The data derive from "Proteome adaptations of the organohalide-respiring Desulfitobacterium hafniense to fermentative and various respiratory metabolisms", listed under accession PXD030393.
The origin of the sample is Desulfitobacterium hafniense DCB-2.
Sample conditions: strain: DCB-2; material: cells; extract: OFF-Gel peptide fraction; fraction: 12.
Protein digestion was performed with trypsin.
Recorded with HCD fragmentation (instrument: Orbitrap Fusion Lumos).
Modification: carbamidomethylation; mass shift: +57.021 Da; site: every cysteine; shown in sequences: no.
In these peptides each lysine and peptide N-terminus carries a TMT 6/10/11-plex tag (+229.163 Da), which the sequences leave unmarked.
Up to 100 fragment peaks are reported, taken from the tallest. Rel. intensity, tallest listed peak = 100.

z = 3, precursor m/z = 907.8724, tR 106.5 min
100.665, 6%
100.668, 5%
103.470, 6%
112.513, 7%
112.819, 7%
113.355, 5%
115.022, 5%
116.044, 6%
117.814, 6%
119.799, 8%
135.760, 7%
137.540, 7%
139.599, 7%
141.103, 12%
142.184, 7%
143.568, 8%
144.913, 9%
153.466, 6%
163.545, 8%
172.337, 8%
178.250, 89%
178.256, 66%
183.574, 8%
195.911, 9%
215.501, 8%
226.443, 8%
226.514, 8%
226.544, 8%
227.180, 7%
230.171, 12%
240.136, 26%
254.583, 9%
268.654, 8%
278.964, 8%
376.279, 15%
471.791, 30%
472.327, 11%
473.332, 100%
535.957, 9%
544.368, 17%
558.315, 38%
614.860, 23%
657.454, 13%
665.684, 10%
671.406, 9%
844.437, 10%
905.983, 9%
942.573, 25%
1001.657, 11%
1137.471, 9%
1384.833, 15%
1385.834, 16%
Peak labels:
230.171 intact tag
240.136 int. APA
376.279 y1
472.327 a2
473.332 y2
544.368 y3
558.315 b7 2+
614.860 b8 2+
657.454 y4
671.406 b9 2+
Peptide: RNPQISW(kyn)ILAPAAVQGELAPK
Estimated probability: 35%
Other candidates: other, probability 65%
Measured neutral mass: 2720.595 Da